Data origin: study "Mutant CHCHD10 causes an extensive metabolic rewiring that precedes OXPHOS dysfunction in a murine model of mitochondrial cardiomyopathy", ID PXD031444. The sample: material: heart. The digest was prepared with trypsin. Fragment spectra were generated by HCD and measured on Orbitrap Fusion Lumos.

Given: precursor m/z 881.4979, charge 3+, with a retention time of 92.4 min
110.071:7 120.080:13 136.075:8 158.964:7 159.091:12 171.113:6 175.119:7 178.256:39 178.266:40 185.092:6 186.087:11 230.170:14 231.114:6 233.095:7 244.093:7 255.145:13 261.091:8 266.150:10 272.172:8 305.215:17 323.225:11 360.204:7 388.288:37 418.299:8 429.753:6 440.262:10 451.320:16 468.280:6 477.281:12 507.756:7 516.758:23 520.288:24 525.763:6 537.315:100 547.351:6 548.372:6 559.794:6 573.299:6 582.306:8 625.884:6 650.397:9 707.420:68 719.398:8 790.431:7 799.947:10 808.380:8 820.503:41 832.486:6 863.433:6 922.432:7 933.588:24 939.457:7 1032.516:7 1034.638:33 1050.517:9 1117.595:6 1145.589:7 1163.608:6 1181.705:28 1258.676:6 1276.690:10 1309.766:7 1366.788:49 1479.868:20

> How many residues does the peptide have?
Residues: 22.

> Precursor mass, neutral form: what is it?
The calculation (m/z − 1.00728) × 3 returns 2641.472 Da.

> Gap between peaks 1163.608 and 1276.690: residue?
That is a gap of 113.082, so it matches leucine or isoleucine (L/I) (residue mass 113.084).

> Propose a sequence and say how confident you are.
#1 EMAGDNK(+304.21)LLGQFTLIGIPPAPR (prob. 99%)

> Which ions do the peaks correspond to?
  537.315 y5
  707.420 y7
  1366.788 y13
  820.503 y8
  1034.638 y10
  1181.705 y11
  520.288 y5-NH3
  933.588 y9
  516.758 b7-H2O²⁺
  1479.868 y14
  305.215 whole tag
  120.080 F immonium
  255.145 y2-NH3
  186.087 internal GQ
  1276.690 b9
  266.150 internal PPA
  440.262 y4
  650.397 y6
  1050.517 b7
  261.091 b2
  272.172 y2
  582.306 b8²⁺
  719.398 internal GDNK(+304.21)
  1032.516 b7-H2O
  175.119 y1
  1309.766 y12
  1145.589 b8-H2O
  233.095 a2
  244.093 internal AGD
  1163.608 b8
  1258.676 b9-H2O
  547.351 internal NK(+304.21)
  525.763 b7²⁺
  573.299 b8-H2O²⁺
  171.113 internal LG

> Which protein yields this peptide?
Stress-70 protein, mitochondrial (Hspa9, P38647), residues 492 to 513.

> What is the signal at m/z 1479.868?
m/z 1479.868 represents y14, namely the last 14 residues (LGQFTLIGIPPAPR), charge 1+.